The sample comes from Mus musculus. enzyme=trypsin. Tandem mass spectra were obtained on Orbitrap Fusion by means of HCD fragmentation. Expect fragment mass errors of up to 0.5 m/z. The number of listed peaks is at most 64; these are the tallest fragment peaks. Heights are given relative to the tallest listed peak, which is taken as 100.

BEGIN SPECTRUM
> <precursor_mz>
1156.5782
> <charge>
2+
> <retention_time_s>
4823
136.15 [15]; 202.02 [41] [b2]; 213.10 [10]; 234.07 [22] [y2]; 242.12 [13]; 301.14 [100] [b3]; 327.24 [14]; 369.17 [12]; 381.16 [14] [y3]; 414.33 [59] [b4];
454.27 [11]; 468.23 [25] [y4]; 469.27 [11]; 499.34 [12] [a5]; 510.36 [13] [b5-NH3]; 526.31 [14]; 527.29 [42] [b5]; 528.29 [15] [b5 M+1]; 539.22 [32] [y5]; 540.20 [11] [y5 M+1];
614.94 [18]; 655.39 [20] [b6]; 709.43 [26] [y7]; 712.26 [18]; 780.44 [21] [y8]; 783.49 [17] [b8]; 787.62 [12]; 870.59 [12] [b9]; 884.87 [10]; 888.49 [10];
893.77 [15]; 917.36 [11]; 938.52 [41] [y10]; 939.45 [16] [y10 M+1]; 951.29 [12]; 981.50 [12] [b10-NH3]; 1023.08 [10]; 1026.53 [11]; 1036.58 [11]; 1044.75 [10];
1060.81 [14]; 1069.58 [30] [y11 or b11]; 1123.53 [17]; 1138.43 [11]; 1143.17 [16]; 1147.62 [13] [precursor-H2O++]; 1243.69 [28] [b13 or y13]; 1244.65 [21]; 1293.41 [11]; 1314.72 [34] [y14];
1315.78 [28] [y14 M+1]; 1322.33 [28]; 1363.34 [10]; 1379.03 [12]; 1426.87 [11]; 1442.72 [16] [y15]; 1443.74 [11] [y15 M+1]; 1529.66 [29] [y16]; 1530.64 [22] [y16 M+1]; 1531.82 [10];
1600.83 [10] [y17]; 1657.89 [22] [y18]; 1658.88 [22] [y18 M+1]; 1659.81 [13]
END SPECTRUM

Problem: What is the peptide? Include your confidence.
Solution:
1. SNVLLQGASQASSMGTAGLASFSK - near certain, 99%

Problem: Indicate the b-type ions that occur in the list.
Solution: b2, b3, b4, b5, b6, b8 and b9.